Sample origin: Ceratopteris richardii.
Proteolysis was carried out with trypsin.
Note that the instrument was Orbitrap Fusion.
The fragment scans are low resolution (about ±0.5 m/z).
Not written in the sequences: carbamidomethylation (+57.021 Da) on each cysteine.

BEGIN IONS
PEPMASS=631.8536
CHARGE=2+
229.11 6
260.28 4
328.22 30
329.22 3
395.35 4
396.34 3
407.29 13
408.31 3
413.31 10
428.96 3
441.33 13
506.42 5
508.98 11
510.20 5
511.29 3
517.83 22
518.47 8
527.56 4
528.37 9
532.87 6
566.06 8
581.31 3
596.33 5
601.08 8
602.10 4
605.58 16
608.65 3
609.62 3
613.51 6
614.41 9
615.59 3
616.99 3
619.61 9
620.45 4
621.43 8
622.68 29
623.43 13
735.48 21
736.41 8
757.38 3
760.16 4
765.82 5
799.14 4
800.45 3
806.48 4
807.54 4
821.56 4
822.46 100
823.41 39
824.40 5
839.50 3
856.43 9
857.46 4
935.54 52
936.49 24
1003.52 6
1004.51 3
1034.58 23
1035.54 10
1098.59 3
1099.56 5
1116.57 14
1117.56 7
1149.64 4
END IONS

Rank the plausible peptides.
LDVLSNDVFIK, 99%

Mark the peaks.
y2 = 260.28, y3 = 407.29, y4 = 506.42, y5 = 621.43, y6 = 735.48, y7 = 822.46, y8 = 935.54, y9 = 1034.58, y9++ = 517.83, y10 = 1149.64, b2 = 229.11, b3 = 328.22, b4 = 441.33, b5 = 528.37, b7 = 757.38, b8 = 856.43, b9 = 1003.52, b10 = 1116.57, y9-H2O++ = 508.98, b8-NH3 = 839.50, b10-H2O = 1098.59, b10-NH3 = 1099.56, a4 = 413.31, a6 = 614.41, p-H2O++ = 622.68, y3 M+1 = 408.31, y6 M+1 = 736.41, y7 M+1 = 823.41, b8 M+1 = 857.46, y8 M+1 = 936.49, b9 M+1 = 1004.51, y9 M+1 = 1035.54, b10 M+1 = 1117.56

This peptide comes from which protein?
Fructose-1,6-bisphosphatase, cytosolic (KP509_30G031700, A0A8T2R3A9), residues 76 to 86.

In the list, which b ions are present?
b2, b3, b4, b5, b7, b8, b9 and b10.